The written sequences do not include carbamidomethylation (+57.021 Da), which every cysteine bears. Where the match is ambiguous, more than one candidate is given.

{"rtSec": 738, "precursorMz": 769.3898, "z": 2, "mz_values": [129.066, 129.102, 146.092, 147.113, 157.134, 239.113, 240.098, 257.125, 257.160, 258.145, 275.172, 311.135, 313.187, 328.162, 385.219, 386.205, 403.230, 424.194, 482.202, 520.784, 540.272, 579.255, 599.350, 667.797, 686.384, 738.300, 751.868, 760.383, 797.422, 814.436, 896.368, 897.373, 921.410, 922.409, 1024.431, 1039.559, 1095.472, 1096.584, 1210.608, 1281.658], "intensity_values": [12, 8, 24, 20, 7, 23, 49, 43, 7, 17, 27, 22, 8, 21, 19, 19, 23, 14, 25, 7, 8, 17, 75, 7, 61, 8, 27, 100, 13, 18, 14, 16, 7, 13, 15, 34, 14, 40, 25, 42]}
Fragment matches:
  147.11 y1
  275.17 y2
  403.23 y3
  599.35 y5
  686.38 y6
  814.44 y7
  1039.56 y9
  1096.58 y10
  1210.61 y11
  1281.66 y12
  257.13 b2
  328.16 b3
  129.10 y1-H2O
  257.16 y2-H2O
  258.15 y2-NH3
  385.22 y3-H2O
  386.21 y3-NH3
  797.42 y7-NH3
  540.27 y10-NH3^2
  239.11 b2-H2O
  240.10 b2-NH3
  311.14 b3-NH3
  424.19 b4-H2O
  482.20 b5-NH3
  579.26 b6-NH3
  921.41 b9-H2O
  922.41 b9-NH3
  760.38 precursor-H2O^2
Best hit: QQANGPQQSPVQQK - 0.99
Chemical formula: C63H104N22O23
Monoisotopic mass: 1536.7645 Da
Precursor mass error: +0.4 ppm
Explained intensity: 83%
Cleavages seen: 10 of 13
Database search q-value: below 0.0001
Taxon: Nezara viridula
Neutral mass: 1536.765 Da

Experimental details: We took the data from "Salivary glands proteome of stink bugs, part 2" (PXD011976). Species: Nezara viridula. Sample details: material: salivary glands; sex and stage: mature female; extract: soluble protein extract, trypsin digest. Cleaved with trypsin. The spectra were recorded on Q Exactive Plus.